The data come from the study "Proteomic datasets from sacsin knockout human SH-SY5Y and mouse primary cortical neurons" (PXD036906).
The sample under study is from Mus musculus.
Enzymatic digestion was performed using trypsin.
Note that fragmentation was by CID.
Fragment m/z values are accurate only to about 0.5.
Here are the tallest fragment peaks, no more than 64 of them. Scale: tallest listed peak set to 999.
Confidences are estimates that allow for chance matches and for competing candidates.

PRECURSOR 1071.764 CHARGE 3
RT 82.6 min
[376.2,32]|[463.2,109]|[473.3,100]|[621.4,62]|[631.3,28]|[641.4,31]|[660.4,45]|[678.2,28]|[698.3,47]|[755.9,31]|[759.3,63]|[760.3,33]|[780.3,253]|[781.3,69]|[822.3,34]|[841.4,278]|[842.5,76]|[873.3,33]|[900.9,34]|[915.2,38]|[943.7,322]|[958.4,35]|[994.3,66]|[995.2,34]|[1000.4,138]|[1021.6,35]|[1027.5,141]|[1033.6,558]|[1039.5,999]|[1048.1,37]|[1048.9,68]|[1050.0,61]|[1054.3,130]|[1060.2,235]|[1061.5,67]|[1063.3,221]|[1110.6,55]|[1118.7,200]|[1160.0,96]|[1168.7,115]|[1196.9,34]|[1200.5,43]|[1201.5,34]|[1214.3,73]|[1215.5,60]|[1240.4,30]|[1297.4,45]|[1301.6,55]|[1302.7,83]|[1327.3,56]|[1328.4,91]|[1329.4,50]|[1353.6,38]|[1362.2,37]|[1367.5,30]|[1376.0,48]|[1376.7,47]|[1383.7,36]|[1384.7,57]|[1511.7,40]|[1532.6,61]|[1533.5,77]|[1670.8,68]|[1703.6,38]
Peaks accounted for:
y4 376.2
y5 463.2
y8 780.3
y13++ 641.4
y15++ 698.3
y16++ 755.9
y18++ 841.4
y20++ 943.7
y21++ 1000.4
y23++ 1110.6
b5 621.4
b6 678.2
b8 822.3
b10 994.3
b12 1214.3
b13 1328.4
b15 1532.6
b17 1703.6
b28++ 1376.0
y14-H3PO4 1240.4
b18-H2O++ 900.9
b25-H3PO4++ 1168.7
y24-H3PO4++ or y12 1118.7
prec-H3PO4+++ 1039.5
y8 isotope 781.3
b10 isotope 995.2
b12 isotope 1215.5
Peptide call: [TMT6plex]-GGGGYGGSGDGYNGFGNDGGYGGGS[Phospho]PGYSGGSR, 0.98
Mods: a TMT 6/10/11-plex tag on the N-terminus and phosphorylation on S25
Bond coverage: 13 of 32
Taxon: Mus musculus
Measured neutral mass: 3212.270 Da
Stretches of unproven order: G1-Y5, G7-S8, G9-D10, G11-Y12, G14-F15, G16-N17, Y21-S25, P26-Y28, G30-R33